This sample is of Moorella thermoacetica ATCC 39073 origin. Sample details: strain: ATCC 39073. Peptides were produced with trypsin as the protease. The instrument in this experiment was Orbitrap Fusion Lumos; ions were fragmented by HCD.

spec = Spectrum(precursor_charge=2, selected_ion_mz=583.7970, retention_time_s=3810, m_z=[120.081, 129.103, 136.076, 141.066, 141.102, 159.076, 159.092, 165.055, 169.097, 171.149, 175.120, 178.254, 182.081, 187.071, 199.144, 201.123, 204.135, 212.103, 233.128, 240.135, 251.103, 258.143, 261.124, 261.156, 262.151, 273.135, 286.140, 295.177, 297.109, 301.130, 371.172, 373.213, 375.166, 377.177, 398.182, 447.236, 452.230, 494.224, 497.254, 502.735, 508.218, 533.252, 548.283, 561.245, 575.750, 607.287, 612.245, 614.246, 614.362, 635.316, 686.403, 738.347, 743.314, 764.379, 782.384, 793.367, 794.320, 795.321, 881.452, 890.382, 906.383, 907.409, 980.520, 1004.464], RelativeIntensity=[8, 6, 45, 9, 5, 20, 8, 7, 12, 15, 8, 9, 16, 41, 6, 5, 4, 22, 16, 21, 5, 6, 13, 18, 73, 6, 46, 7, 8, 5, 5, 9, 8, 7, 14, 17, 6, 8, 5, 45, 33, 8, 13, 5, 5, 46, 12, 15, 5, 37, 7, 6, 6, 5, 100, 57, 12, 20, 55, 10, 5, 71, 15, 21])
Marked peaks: immonium F = 120.081 | y1-H2O = 129.103 | a2 = 159.076 | immonium W = 159.092 | b2 = 187.071 | y2 = 204.135 | a3 = 258.143 | y3 = 261.156 | b3 = 286.140 | internal WGG = 301.130 | y4 = 447.236 | y5 = 548.283 | y6 = 635.316 | y7-H2O = 764.379 | y7 = 782.384 | y8 = 881.452 | y9 = 980.520
Plausible peptides:
  GEVVFSTWGGK [firm, 99%]
Elemental formula: C54H79N13O16
Monoisotopic mass: 1165.5768 Da
Precursor mass error: +2.3 ppm
Matched intensity: 35%
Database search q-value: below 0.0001
Order taken from the database: G1-E2, G10-K11
Likely interfering peptide: YPNWVMDSR (2+), giving y1 = 175.120 | b2 = 261.124 | y2 = 262.151 | b3 = 375.166 | y3 = 377.177 | y4 = 508.218 | b4 = 561.245 | y5 = 607.287 | y6 = 793.367 | b7 = 906.383 | y7 = 907.409 | y8 = 1004.464